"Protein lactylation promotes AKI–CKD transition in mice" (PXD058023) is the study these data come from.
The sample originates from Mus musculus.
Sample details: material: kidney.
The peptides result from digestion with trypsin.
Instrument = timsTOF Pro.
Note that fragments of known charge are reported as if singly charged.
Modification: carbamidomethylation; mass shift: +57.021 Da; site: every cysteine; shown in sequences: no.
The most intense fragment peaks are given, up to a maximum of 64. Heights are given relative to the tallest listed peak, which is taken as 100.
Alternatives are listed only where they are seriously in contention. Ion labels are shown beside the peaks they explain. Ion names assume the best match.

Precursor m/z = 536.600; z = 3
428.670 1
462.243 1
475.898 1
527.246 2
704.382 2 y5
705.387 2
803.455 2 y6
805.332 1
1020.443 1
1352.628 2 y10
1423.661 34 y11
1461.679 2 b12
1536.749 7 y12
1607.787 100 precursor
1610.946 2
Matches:
1. ALACHHDVDVK[hydroxyisobutyryl]EK | 0.85
2. another sequence or form | 0.15
Calculated monoisotopic mass: 1606.7773 Da | Matched intensity: 93% | Backbone bonds with an ion: 6 of 12 | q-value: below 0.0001 | From protein: Armadillo repeat-containing protein 10 (Armc10, Q9D0L7) | Protein positions: 286-298 | Taxon: Mus musculus | Stretches of unproven order: C4-D7, D9-E12